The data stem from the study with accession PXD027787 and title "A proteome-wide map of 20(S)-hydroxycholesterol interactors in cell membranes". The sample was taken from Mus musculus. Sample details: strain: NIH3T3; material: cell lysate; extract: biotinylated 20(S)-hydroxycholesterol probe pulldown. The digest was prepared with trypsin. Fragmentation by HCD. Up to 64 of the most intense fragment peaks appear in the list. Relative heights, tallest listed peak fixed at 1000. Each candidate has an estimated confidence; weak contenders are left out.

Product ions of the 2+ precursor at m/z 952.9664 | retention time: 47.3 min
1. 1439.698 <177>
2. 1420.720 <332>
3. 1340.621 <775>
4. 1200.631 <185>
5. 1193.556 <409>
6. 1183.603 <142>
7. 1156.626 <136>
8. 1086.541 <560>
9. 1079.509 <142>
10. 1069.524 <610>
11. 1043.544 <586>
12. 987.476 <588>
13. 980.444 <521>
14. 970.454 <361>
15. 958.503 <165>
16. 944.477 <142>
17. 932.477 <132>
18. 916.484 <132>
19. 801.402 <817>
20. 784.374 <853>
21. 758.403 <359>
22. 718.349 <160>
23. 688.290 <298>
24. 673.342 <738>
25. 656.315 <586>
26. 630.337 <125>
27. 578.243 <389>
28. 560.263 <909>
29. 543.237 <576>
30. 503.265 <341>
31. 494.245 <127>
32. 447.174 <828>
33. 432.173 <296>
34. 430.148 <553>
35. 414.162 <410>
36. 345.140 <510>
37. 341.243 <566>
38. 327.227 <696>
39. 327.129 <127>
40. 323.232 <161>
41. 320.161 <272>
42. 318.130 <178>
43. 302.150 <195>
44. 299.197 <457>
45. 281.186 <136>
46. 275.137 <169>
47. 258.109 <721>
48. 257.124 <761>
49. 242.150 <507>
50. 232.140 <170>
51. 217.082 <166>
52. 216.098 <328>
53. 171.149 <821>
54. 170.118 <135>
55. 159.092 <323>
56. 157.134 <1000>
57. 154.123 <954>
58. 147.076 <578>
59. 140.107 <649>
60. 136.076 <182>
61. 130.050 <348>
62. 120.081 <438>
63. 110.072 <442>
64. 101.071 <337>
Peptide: [+43.0058]-HHEILQWVLQTDSQQ
ID confidence: highly likely, 90%
Calculated monoisotopic mass: 1903.9177 Da | Error: +0.3 ppm | Explained intensity: 44% | Bond coverage: 10 of 14
Peak assignments:
imm. Q	101.071
imm. H	110.072
y1-NH3	130.050
y1	147.076
imm. W	159.092
y2-H2O	257.124
y2-NH3	258.109
y2	275.137
b2	318.130
y3-NH3	345.140
int(QTDS)	432.173
b3	447.174
b7++	494.245
b4	560.263
y5	578.243
b5	673.342
y6-H2O	688.290
b6-NH3	784.374
b6	801.402
b7-NH3	970.454
b7	987.476
b8-NH3	1069.524
b8	1086.541